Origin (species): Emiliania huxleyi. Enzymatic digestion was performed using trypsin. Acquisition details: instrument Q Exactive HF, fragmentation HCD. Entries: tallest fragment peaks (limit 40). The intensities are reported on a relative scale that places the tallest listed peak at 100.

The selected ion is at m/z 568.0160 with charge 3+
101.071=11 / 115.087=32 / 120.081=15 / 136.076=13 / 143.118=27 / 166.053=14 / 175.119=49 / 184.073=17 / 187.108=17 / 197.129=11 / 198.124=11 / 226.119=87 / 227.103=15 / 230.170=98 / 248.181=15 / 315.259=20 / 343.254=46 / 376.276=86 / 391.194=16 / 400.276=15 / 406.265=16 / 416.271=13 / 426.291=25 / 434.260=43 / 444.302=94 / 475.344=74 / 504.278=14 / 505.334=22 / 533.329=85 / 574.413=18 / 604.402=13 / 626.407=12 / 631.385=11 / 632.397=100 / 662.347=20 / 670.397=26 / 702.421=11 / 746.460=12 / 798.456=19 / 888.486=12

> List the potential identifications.
[TMT6plex]-GFVVPQVGDVVK[TMT6plex] (0.99)

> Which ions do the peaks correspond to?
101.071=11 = immonium Q / 115.087=32 = none / 120.081=15 = immonium F / 136.076=13 = none / 143.118=27 = none / 166.053=14 = none / 175.119=49 = none / 184.073=17 = none / 187.108=17 = none / 197.129=11 = none / 198.124=11 = none / 226.119=87 = none / 227.103=15 = none / 230.170=98 = intact tag / 248.181=15 = none / 315.259=20 = none / 343.254=46 = none / 376.276=86 = y1 / 391.194=16 = none / 400.276=15 = none / 406.265=16 = a2 / 416.271=13 = none / 426.291=25 = none / 434.260=43 = b2 / 444.302=94 = none / 475.344=74 = y2 / 504.278=14 = none / 505.334=22 = a3 / 533.329=85 = b3 / 574.413=18 = y3 / 604.402=13 = a4 / 626.407=12 = none / 631.385=11 = none / 632.397=100 = b4 / 662.347=20 = none / 670.397=26 = none / 702.421=11 = none / 746.460=12 = y5 / 798.456=19 = none / 888.486=12 = none

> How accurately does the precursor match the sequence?
theoretical_mz=568.0150; error=+1.8 ppm.

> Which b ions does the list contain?
b2, b3 and b4.